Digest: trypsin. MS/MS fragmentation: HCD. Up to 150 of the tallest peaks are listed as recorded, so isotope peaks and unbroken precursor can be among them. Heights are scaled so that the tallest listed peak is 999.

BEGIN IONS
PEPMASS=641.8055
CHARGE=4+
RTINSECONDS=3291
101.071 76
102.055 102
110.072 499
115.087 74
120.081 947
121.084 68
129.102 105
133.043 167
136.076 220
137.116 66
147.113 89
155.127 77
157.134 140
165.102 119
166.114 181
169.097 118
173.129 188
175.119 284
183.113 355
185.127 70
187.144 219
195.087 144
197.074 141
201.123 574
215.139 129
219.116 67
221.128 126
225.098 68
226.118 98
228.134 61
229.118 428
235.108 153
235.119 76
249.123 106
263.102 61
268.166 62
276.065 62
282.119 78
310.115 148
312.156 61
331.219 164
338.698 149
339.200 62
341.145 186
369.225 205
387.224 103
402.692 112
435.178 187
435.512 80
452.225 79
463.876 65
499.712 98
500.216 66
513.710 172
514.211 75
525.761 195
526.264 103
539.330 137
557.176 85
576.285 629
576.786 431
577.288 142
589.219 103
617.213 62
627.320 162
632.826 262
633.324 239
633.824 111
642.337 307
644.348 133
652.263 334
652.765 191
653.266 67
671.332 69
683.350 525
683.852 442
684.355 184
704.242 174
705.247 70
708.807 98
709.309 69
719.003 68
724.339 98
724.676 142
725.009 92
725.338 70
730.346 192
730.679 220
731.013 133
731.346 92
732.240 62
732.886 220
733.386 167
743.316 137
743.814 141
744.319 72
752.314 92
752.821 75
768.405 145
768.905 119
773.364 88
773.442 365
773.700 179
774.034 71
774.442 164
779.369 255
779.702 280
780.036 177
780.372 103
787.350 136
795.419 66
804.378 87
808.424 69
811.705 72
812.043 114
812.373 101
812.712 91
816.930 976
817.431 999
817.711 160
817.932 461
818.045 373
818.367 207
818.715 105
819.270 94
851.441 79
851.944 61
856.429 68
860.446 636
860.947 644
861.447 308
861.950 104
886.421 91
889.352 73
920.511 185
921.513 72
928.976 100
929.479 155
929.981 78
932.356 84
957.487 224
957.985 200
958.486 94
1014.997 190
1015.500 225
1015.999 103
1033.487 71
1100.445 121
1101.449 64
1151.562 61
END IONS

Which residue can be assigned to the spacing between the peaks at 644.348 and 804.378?
Gap: 160.030 | Match: cysteine (C) with carbamidomethylation | Residue mass: 160.031

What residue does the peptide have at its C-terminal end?
Arginine (R)

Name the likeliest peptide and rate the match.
{"LDFC[Carbamidomethyl]DGHSPAVTITFVC[Carbamidomethyl]PSERR": 0.99}

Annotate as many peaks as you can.
y14(2+) 13C 817.431, y14(2+) 816.930, imm(F) 120.081, y15(2+) 13C 860.947, y15(2+) 860.446, y9(2+) 576.285, a2 201.123, y11(2+) 683.350, imm(H) 110.072, y14(2+) 13C2 817.932, y11(2+) 13C 683.852, y9(2+) 13C 576.786, b2 229.118, y21(3+) 13C 818.045, y15(2+) 13C2 861.447, y1 175.119, y20(3+) 13C 779.702, y10(2+) 632.826, y20(3+) 779.369, y10(2+) 13C 633.324, y18(2+) 13C 1015.500, y17(2+) 957.487, y19(3+) 13C 730.679, y12(2+) 732.886, TI-CO internal 187.144, y17(2+) 13C 957.985, y8(2+) 525.761, y19(3+) 730.346, y18(2+) 1014.997, y11(2+) 13C2 684.355, y2(2+) 166.114, y20(3+) 13C2 780.036, y12(2+) 13C 733.386, imm(C(cam)) 133.043, y2 331.219, y5-NH3 627.320, y21(3+) 817.711, y16(2+) 13C 929.479, DF-CO internal 235.108, DGH internal 310.115, y13(2+) 768.405, GH internal 195.087, y9(2+) 13C2 577.288, y6-NH3 787.350, y19(3+) 13C2 731.013, y5 644.348, TI internal 215.139, TF-CO internal 221.128, b10 1100.445, y13(2+) 13C 768.905, PA internal 169.097, y6(2+) 402.692, y10(2+) 13C2 633.824, TF internal 249.123, y15(2+) 13C3 861.950, y18(2+) 13C2 1015.999, y20(3+) 13C3 780.372, y8(2+) 13C 526.264, imm(E) 102.055, y16(2+) 928.976, y17(2+) 13C2 958.486, y19(3+) 13C3 731.346, y7-NH3 886.421, y6 804.378, b8 932.356, y15-H2O(2+) 851.441, y7(2+) 452.225, y16(2+) 13C2 929.981, GHS internal 282.119, y8-NH3 1033.487, y14-NH3(2+) 808.424, HS internal 225.098, imm(F) 13C 121.084, b10 13C 1101.449, C[Carbamidomethyl]D internal 276.065, PAV internal 268.166, y9 1151.562, DF internal 263.102, y15-H2O(2+) 13C 851.944